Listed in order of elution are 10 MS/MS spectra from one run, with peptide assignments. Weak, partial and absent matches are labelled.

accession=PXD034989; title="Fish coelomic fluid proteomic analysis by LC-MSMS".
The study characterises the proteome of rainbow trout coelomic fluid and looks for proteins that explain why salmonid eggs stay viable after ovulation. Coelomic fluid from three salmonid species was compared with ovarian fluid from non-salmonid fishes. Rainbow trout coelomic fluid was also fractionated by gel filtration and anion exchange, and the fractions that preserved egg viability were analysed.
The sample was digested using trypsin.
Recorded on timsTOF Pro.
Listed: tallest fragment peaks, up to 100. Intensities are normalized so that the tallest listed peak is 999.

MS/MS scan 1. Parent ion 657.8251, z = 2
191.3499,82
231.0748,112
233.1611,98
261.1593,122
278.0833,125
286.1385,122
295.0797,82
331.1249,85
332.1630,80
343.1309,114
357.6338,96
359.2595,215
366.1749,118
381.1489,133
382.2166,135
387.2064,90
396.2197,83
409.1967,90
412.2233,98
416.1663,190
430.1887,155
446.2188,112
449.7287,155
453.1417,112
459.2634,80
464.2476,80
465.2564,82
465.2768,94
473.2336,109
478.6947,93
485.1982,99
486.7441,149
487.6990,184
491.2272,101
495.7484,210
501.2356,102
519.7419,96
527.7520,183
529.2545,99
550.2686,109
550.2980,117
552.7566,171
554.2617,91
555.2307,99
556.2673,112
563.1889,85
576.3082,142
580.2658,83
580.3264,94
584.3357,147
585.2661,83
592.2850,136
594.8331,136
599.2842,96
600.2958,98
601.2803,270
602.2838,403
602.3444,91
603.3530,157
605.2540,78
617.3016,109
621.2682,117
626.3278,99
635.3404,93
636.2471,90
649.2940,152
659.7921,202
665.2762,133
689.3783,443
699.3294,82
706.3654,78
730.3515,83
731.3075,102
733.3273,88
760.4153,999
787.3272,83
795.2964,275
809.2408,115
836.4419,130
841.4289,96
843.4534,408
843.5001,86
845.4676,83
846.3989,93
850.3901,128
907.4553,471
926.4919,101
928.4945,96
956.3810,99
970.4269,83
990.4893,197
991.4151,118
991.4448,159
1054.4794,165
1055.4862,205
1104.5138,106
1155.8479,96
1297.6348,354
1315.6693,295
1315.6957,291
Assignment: LFM[Oxidation]M[Oxidation]ASQDVIK
Confidence: 0.99
Could also be: none found
Order not fixed by the main ion series: Q7-D8, V9-K11
Peaks accounted for: 359.2595 is y3, 602.3444 is y5, 689.3783 is y6, 760.4153 is y7, 907.4553 is y8, 1054.4794 is y9, 527.7520 is y9 2+, 601.2803 is y10 2+, 261.1593 is b2, 555.2307 is b4, 956.3810 is b8, 584.3357 is y5-H2O, 843.4534 is y8-CH4SO, 990.4893 is y9-CH4SO, 495.7484 is y9-CH4SO 2+, 592.2850 is y10-H2O 2+, 491.2272 is b4-CH4SO, 649.2940 is b6-CH4SO, 991.4448 is b9-CH4SO, 233.1611 is a2, 331.1249 is internal SQD, 430.1887 is internal SQDV, 453.1417 is internal M[Oxidation]M[Oxidation]AS, 1055.4862 is y9 iso1

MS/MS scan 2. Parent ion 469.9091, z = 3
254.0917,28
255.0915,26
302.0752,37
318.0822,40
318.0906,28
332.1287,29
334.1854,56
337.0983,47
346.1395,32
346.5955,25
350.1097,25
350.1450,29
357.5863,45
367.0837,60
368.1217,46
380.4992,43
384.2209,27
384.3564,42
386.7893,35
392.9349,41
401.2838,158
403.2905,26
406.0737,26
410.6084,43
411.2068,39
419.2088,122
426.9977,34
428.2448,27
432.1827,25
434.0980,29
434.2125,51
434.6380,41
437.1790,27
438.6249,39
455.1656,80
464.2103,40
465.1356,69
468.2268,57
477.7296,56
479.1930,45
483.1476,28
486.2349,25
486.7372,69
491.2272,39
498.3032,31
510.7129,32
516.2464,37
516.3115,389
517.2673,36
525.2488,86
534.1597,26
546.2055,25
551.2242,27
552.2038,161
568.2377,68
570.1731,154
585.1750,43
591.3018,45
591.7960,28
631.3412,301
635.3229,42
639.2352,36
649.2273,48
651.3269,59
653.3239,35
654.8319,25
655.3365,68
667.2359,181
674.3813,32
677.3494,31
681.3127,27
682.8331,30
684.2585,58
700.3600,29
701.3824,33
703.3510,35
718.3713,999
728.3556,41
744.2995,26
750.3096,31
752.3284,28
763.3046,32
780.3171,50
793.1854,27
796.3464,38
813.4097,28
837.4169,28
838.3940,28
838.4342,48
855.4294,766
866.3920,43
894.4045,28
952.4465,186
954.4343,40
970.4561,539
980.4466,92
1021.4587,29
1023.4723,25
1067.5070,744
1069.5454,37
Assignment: VAGLPDHSDDLIR
Confidence: 0.99
Could also be: none found
Order not fixed by the main ion series: A2-L4, L11-R13
Peaks accounted for: 401.2838 is y3, 516.3115 is y4, 631.3412 is y5, 718.3713 is y6, 855.4294 is y7, 970.4561 is y8, 1067.5070 is y9, 654.8319 is y12 2+, 498.3032 is y4-H2O, 700.3600 is y6-H2O, 837.4169 is y7-H2O, 838.3940 is y7-NH3, 419.2088 is y7-H2O 2+, 952.4465 is y8-H2O, 525.2488 is y9-H2O 2+, 318.0906 is internal SDD, 350.1450 is internal PDH, 437.1790 is internal PDHS, 552.2038 is internal PDHSD

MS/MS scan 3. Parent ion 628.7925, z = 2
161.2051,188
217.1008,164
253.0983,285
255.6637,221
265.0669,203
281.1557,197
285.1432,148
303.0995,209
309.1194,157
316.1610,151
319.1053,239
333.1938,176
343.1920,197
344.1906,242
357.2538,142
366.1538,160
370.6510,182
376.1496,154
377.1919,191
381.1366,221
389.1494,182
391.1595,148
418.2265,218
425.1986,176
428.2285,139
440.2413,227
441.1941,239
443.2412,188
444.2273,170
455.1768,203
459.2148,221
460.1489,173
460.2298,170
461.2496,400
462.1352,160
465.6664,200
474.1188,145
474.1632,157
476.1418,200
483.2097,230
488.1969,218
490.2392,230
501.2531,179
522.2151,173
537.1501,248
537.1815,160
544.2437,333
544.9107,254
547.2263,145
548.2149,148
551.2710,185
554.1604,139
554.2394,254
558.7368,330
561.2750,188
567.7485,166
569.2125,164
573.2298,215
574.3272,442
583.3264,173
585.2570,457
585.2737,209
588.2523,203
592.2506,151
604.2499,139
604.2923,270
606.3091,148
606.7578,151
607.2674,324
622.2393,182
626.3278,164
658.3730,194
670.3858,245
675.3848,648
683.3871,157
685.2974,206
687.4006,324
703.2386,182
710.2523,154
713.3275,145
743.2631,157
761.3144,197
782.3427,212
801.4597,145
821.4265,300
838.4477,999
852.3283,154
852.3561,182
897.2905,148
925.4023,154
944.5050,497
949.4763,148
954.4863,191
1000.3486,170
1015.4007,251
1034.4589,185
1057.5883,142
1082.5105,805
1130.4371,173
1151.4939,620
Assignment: SSDEYTLQWK
Confidence: 0.99
Could also be: none found
Order not fixed by the main ion series: D3-E4, W9-K10
Peaks accounted for: 333.1938 is y2, 461.2496 is y3, 574.3272 is y4, 675.3848 is y5, 838.4477 is y6, 1082.5105 is y8, 585.2737 is y9 2+, 316.1610 is y2-NH3, 443.2412 is y3-H2O, 444.2273 is y3-NH3, 821.4265 is y6-NH3, 949.4763 is y7-H2O

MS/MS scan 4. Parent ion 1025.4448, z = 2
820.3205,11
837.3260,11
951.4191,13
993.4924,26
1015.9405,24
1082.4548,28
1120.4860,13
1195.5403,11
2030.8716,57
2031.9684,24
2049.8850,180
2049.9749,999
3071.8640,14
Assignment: QYM[Oxidation]DSTLIC[Carbamidomethyl]TC[Carbamidomethyl]EGASGIK
Confidence: 0.60
Could also be: none found
Peaks accounted for: 1082.4548 is y10, 1195.5403 is y11, 951.4191 is b8-NH3, 2049.8850 is prec

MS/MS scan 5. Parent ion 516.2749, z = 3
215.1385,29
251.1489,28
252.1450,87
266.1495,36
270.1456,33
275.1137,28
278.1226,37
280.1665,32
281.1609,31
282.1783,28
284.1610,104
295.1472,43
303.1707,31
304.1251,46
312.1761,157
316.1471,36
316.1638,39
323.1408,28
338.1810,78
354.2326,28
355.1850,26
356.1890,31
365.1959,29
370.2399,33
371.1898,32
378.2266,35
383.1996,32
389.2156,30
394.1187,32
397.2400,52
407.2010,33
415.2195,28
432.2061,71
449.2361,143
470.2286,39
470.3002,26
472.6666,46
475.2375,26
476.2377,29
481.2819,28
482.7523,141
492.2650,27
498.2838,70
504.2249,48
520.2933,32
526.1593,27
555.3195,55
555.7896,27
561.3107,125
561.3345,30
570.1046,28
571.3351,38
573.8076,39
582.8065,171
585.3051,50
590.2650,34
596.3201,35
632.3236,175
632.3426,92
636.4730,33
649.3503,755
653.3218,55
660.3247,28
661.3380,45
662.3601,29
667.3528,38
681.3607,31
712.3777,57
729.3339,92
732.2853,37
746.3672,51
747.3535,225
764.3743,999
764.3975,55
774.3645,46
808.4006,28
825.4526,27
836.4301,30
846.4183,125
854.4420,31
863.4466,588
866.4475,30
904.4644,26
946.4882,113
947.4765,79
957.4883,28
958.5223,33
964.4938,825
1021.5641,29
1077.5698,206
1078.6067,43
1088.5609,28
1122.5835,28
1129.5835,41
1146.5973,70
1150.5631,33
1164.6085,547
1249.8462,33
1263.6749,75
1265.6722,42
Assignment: WPVSLTVDSLHHR
Confidence: 0.99
Could also be: none found
Order not fixed by the main ion series: W1-P2, S9-L10, H12-R13
Peaks accounted for: 312.1761 is y2, 449.2361 is y3, 649.3503 is y5, 764.3743 is y6, 863.4466 is y7, 964.4938 is y8, 482.7523 is y8 2+, 1077.5698 is y9, 1164.6085 is y10, 582.8065 is y10 2+, 1263.6749 is y11, 632.3426 is y11 2+, 295.1472 is y2-NH3, 432.2061 is y3-NH3, 632.3236 is y5-NH3, 746.3672 is y6-H2O, 747.3535 is y6-NH3, 846.4183 is y7-NH3, 946.4882 is y8-H2O, 947.4765 is y8-NH3, 1146.5973 is y10-H2O, 573.8076 is y10-H2O 2+, 365.1959 is b3-H2O, 215.1385 is internal LT, 251.1489 is internal LH, 266.1495 is internal PVS-H2O, 284.1610 is internal PVS, 316.1471 is internal TVD, 338.1810 is internal SLH, 397.2400 is internal PVSL, 415.2195 is internal VDSL, 475.2375 is internal SLHH

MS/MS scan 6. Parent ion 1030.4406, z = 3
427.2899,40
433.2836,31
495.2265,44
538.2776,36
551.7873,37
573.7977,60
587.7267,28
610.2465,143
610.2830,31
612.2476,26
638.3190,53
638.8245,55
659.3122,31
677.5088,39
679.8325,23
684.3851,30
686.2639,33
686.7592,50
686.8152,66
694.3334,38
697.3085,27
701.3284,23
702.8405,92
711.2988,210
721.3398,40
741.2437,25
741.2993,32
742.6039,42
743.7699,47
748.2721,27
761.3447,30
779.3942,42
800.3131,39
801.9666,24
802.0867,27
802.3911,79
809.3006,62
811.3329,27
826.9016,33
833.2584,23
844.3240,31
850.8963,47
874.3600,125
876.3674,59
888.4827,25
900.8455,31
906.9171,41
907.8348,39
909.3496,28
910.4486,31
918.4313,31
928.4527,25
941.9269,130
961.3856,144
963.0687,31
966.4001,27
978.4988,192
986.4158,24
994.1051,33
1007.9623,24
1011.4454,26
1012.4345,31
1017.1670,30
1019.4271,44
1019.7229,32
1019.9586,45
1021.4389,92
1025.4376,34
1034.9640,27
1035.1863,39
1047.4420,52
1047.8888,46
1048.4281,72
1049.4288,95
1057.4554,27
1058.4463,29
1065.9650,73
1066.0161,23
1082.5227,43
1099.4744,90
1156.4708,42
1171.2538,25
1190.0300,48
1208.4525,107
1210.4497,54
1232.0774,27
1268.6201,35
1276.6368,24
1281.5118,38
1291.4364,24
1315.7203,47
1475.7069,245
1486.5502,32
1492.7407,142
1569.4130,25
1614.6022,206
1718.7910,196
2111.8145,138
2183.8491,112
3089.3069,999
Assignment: GETQLHIQAPAEEAQDYC[Carbamidomethyl]SSYTDC[Carbamidomethyl]STK
Confidence: 0.99
Could also be: none found
Order not fixed by the main ion series: G1-I7, Q8-A9, C24-K27
Peaks accounted for: 495.2265 is y4, 610.2465 is y5, 711.2988 is y6, 874.3600 is y7, 961.3856 is y8, 1048.4281 is y9, 1208.4525 is y10, 686.2639 is y11 2+, 1486.5502 is y12, 743.7699 is y12 2+, 1614.6022 is y13, 907.8348 is y15 2+, 2111.8145 is y18, 779.3942 is b7, 978.4988 is b9, 538.2776 is b10 2+, 573.7977 is b11 2+, 638.3190 is b12 2+, 702.8405 is b13 2+, 1475.7069 is b14, 802.3911 is b15 2+, 1718.7910 is b16, 1021.4389 is b18 2+, 1190.0300 is b21 2+, 1047.8888 is y18-NH3 2+, 694.3334 is b13-NH3 2+, 850.8963 is b16-H2O 2+, 1012.4345 is b18-H2O 2+, 1099.4744 is b20-H2O 2+, 3089.3069 is prec, 638.8245 is b12 2+ iso1, 686.7592 is y11 2+ iso1

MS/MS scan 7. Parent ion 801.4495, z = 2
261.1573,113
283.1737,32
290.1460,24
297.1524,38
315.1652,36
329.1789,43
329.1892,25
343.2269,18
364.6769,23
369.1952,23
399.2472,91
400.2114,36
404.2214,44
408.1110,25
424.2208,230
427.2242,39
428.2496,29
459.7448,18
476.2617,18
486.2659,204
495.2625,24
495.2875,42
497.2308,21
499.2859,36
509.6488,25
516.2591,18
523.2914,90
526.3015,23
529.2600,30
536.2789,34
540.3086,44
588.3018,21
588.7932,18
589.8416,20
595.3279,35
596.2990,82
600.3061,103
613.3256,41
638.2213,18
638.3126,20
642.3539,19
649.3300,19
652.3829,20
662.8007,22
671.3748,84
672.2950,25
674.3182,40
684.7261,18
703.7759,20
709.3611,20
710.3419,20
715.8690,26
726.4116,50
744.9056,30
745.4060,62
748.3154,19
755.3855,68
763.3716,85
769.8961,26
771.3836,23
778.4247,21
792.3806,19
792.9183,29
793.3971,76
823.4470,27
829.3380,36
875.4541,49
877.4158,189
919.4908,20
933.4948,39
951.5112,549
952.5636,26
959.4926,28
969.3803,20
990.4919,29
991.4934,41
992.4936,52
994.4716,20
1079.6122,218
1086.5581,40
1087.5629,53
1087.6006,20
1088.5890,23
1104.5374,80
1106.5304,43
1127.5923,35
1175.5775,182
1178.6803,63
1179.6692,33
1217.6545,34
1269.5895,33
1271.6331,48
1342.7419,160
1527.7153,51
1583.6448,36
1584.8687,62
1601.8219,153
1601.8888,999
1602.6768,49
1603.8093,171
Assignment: LFYVKPVSYSGTLK
Confidence: 0.90
Could also be: none found
Order not fixed by the main ion series: P6-V7, S8-K14
Peaks accounted for: 755.3855 is y7, 951.5112 is y9, 476.2617 is y9 2+, 1079.6122 is y10, 540.3086 is y10 2+, 1178.6803 is y11, 589.8416 is y11 2+, 671.3748 is y12 2+, 744.9056 is y13 2+, 261.1573 is b2, 424.2208 is b3, 523.2914 is b4, 369.1952 is y7-H2O 2+, 933.4948 is y9-H2O, 1601.8888 is prec
Likely also present: VSAGIANINYNPVDR [z=2] - 290.1460 is y2, 315.1652 is b4, 428.2496 is b5, 486.2659 is y4, 499.2859 is b6, 600.3061 is y5, 613.3256 is b7, 726.4116 is b8, 763.3716 is y6, 877.4158 is y7, 1104.5374 is y9, 1175.5775 is y10

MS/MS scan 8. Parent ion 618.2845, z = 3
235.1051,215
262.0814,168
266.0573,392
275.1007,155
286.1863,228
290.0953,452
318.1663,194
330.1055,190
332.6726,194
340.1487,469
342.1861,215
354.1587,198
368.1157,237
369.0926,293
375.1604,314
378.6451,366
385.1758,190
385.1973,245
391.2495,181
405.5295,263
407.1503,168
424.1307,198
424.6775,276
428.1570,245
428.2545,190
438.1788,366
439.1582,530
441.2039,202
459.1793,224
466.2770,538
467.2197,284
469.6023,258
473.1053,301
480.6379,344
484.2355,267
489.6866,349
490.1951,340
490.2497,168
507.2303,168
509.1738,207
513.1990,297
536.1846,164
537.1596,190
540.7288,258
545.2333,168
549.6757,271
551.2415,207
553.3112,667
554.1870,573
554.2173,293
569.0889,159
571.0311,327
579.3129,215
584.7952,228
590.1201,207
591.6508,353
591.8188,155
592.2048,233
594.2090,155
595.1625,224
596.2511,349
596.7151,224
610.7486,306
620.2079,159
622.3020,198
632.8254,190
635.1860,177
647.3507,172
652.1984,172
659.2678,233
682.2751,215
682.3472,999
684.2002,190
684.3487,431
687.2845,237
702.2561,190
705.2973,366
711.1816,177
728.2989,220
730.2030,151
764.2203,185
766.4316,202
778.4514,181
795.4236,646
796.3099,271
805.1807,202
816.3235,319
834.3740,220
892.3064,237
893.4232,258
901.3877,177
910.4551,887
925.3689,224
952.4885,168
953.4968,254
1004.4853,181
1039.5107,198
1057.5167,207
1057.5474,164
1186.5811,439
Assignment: M[Oxidation]YQDIEFDLESYKR
Confidence: 0.99
Could also be: none found
Order not fixed by the main ion series: M1-Q3, Y12-R14
Peaks accounted for: 466.2770 is y3, 553.3112 is y4, 682.3472 is y5, 795.4236 is y6, 910.4551 is y7, 1057.5167 is y8, 1186.5811 is y9, 439.1582 is b3, 554.1870 is b4, 796.3099 is b6, 286.1863 is y2-NH3, 332.6726 is y5-H2O 2+, 893.4232 is y7-NH3, 1039.5107 is y8-H2O, 584.7952 is y9-H2O 2+, 375.1604 is b3-CH4SO, 536.1846 is b4-H2O, 537.1596 is b4-NH3, 925.3689 is b7-H2O, 407.1503 is internal YQD

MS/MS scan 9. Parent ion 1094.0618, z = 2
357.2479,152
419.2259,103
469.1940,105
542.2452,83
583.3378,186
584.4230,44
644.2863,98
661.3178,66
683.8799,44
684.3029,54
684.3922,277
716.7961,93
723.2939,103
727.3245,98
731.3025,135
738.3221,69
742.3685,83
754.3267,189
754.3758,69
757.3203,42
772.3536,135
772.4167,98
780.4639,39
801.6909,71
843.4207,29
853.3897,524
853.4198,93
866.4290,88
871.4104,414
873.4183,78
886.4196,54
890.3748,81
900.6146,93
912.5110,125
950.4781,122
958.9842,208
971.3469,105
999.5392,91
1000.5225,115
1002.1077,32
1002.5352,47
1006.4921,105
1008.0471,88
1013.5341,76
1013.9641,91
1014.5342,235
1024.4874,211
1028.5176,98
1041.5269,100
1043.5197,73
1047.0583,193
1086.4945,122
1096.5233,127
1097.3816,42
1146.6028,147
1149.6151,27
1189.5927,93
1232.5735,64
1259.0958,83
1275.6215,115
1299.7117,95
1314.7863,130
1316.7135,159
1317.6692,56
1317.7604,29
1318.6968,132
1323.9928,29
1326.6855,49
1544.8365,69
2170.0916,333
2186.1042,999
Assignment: ASIEENQVGLFSDITPEPIK
Confidence: 0.90
Could also be: none found
Order not fixed by the main ion series: A1-N6, G9-L10, D13-I14, P16-E17, P18-K20
Peaks accounted for: 357.2479 is y3, 583.3378 is y5, 684.3922 is y6, 912.5110 is y8, 999.5392 is y9, 1146.6028 is y10, 1316.7135 is y12, 772.4167 is y14 2+, 644.2863 is b6, 772.3536 is b7, 871.4104 is b8, 1041.5269 is b10, 1275.6215 is b12, 780.4639 is y7-NH3, 754.3267 is b7-H2O, 853.4198 is b8-H2O, 1024.4874 is b10-NH3, 843.4207 is a8

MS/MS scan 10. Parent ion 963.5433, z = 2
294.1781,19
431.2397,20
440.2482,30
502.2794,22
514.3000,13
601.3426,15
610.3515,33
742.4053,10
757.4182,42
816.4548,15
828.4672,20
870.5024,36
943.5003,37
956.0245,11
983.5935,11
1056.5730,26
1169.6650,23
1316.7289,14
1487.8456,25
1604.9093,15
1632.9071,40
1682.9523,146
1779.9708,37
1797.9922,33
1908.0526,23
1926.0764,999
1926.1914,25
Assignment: KDPVGLFLLDNIVAHFK
Confidence: 0.99
Could also be: none found
Order not fixed by the main ion series: P3-V4, G5-L6, N11-I12
Peaks accounted for: 294.1781 is y2, 431.2397 is y3, 502.2794 is y4, 601.3426 is y5, 828.4672 is y7, 943.5003 is y8, 1056.5730 is y9, 1169.6650 is y10, 1316.7289 is y11, 1682.9523 is y15, 1797.9922 is y16, 440.2482 is b4, 610.3515 is b6, 757.4182 is b7, 870.5024 is b8, 983.5935 is b9, 1632.9071 is b15, 1779.9708 is b16, 1604.9093 is a15, 1926.0764 is prec, 514.3000 is internal PVGLF